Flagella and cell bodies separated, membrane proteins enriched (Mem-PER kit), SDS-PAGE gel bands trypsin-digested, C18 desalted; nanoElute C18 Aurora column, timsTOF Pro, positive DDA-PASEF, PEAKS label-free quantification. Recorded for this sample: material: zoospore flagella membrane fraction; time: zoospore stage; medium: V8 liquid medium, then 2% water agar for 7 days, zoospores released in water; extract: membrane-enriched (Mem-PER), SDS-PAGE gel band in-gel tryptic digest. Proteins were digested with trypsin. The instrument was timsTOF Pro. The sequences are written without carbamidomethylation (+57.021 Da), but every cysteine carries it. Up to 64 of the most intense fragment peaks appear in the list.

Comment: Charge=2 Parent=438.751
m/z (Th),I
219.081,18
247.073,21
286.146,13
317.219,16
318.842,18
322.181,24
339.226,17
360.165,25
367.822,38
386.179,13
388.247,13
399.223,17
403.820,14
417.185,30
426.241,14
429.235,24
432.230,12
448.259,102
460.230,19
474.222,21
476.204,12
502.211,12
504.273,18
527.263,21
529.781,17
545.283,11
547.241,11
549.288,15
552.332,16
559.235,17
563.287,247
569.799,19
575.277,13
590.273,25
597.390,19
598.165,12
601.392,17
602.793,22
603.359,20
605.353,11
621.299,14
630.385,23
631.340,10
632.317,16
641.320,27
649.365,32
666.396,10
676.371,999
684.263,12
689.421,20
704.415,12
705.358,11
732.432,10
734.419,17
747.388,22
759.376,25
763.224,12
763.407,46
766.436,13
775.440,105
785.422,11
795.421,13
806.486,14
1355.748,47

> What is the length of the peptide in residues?
The peptide is 8 residues long.

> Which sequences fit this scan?
TVIDMVAK, 99%

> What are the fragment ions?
[(219.081, "int. DM-CO"), (247.073, "int. DM"), (317.219, "y3"), (429.235, "b4"), (448.259, "y4"), (563.287, "y5"), (676.371, "y6"), (775.440, "y7")]

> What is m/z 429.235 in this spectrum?
That's b4 at m/z 429.235, in other words the first 4 residues (TVID), charge 1+.

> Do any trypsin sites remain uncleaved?
None.

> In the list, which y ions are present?
y3, y4, y5, y6 and y7.